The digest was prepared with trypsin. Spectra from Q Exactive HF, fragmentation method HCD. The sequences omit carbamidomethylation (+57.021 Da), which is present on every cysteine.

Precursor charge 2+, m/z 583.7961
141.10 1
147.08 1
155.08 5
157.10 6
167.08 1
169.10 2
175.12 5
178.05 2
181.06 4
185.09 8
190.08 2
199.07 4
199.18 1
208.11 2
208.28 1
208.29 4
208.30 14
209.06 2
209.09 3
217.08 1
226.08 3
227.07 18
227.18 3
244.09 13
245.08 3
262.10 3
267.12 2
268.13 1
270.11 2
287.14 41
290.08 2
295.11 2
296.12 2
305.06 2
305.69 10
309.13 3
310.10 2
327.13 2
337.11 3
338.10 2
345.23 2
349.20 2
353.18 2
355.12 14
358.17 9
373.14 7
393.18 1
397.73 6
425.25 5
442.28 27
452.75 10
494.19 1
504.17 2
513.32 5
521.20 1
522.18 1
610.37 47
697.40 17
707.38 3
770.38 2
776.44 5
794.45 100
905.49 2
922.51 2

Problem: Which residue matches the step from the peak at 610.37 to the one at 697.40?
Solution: With a residue mass of 87.03, serine (S) matches the gap of 87.03.

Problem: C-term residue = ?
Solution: R, arginine.

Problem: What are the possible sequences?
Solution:
1. EDQPSPAPGLR [99%]

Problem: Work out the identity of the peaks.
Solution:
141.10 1 internal-PA-CO
147.08 1 ?
155.08 5 internal-PG
157.10 6 internal-PS-CO
167.08 1 internal-PS-H2O
169.10 2 internal-PA
175.12 5 y1
178.05 2 ?
181.06 4 ?
185.09 8 internal-PS
190.08 2 ?
199.07 4 ?
199.18 1 ?
208.11 2 ?
208.28 1 ?
208.29 4 ?
208.30 14 ?
209.06 2 ?
209.09 3 ?
217.08 1 a2
226.08 3 ?
227.07 18 b2-H2O
227.18 3 ?
244.09 13 internal-DQ
245.08 3 b2
262.10 3 ?
267.12 2 ?
268.13 1 ?
270.11 2 ?
287.14 41 ?
290.08 2 ?
295.11 2 ?
296.12 2 ?
305.06 2 ?
305.69 10 y6++
309.13 3 ?
310.10 2 ?
327.13 2 ?
337.11 3 ?
338.10 2 ?
345.23 2 y3
349.20 2 y7++
353.18 2 internal-PSPA
355.12 14 b3-H2O
358.17 9 ?
373.14 7 b3
393.18 1 ?
397.73 6 y8++
425.25 5 y4-NH3
442.28 27 y4
452.75 10 y9-H2O++
494.19 1 ?
504.17 2 ?
513.32 5 y5
521.20 1 ?
522.18 1 ?
610.37 47 y6
697.40 17 y7
707.38 3 ?
770.38 2 ?
776.44 5 y8-H2O
794.45 100 y8
905.49 2 y9-NH3
922.51 2 y9

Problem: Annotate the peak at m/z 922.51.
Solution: Ion: y9. m/z: 922.51. Corresponds to the last 9 residues (QPSPAPGLR), charge 1+.